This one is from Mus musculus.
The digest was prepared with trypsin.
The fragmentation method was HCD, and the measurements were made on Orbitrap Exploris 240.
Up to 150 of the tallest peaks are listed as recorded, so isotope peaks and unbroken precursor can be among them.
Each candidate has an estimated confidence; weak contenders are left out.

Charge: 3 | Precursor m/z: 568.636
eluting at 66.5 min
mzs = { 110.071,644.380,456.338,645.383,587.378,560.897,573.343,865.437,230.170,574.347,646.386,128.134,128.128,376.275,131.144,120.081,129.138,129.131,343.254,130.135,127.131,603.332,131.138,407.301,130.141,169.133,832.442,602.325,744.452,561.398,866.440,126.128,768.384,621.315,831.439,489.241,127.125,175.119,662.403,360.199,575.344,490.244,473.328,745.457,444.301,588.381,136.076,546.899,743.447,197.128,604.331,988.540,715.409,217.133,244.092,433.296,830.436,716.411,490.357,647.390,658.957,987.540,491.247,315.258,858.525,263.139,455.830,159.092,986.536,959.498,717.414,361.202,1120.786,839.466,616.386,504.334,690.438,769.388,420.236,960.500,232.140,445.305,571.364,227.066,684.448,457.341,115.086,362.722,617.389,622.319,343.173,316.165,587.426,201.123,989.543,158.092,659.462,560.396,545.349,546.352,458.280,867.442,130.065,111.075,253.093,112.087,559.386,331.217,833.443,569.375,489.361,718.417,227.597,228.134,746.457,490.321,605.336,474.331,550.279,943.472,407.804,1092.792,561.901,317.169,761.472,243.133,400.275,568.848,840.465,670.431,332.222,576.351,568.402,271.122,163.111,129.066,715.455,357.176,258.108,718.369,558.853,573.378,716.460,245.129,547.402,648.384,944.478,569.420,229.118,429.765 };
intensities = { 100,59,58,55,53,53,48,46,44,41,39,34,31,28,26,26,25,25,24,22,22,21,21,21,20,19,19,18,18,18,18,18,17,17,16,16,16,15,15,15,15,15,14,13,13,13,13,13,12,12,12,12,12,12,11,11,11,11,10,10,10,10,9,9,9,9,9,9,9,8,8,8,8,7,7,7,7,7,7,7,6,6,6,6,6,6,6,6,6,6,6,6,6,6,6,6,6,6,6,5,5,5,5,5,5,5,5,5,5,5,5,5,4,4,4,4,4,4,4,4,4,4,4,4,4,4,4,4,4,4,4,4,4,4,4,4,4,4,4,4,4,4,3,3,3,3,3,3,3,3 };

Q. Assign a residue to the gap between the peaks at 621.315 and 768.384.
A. Gap: 147.069 | Match: phenylalanine (F) | Residue mass: 147.068

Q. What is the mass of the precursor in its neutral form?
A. 1702.886 Da, which is the difference m/z − 1.00728 multiplied by 3.

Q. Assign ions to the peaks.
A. 263.139 (y2), 550.279 (y4), 621.315 (y5), 768.384 (y6), 865.437 (y7), 343.254 (b1), 456.338 (b2), 587.378 (b3), 362.722 (b4(2+)), 839.466 (b5), 420.236 (b5(2+)), 245.129 (y2-H2O), 315.258 (a1), 559.386 (a3), 316.165 (internal-PFA), 110.071 (imm H), 112.087 (imm R-NH3), 120.081 (imm F), 230.170 (cleaved tag), 126.128 (reporter ion), 127.125 (reporter ion), 127.131 (reporter ion), 128.128 (reporter ion), 128.134 (reporter ion), 129.131 (reporter ion), 129.138 (reporter ion), 130.135 (reporter ion), 130.141 (reporter ion), 131.138 (reporter ion), 131.144 (reporter ion), 111.075 (imm H isotope), 457.341 (b2 isotope), 588.381 (b3 isotope), 622.319 (y5 isotope), 769.388 (y6 isotope), 840.465 (b5 isotope), 866.440 (y7 isotope), 867.442 (y7 2nd isotope)

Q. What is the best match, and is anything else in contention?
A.
#1 [TMT6plex]-IIMHDPFAMRPF (0.99)